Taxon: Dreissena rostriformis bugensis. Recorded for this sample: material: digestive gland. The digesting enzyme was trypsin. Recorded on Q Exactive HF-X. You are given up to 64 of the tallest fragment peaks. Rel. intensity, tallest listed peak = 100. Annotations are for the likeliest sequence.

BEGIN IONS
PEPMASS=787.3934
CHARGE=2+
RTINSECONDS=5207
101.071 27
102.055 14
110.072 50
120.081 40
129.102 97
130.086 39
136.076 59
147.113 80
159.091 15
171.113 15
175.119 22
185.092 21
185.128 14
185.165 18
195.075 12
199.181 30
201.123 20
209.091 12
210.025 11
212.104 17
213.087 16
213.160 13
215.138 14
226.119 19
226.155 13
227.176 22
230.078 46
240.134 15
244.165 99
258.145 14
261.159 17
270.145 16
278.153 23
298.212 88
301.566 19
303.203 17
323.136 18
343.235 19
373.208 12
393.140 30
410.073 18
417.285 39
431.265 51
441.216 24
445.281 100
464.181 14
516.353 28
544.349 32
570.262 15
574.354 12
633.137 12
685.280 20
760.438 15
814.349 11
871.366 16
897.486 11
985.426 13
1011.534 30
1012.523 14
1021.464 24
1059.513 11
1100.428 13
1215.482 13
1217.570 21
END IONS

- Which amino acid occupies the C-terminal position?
  Lysine, symbol K.

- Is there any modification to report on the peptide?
  Modifications to report: none.

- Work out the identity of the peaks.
  - 147.113: y1 +K
- 303.203: y3 +GV
- 574.354: y6 +ASL
- 760.438: y7 +W
- 897.486: y8 +H
- 1011.534: y9 +N
- 230.078: b2 +DN
- 393.140: b3 +Y
- 464.181: b4 +A
- 814.349: b7 +VNH
- 129.102: y1-H2O
- 130.086: y1-NH3
- 240.134: int(SLG-H2O)
- 258.145: int(SLG)
- 110.072: imm. H
- 136.076: imm. Y
- 159.091: imm. W

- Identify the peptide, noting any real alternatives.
  1. DNYAVNHWASLGVK - 99%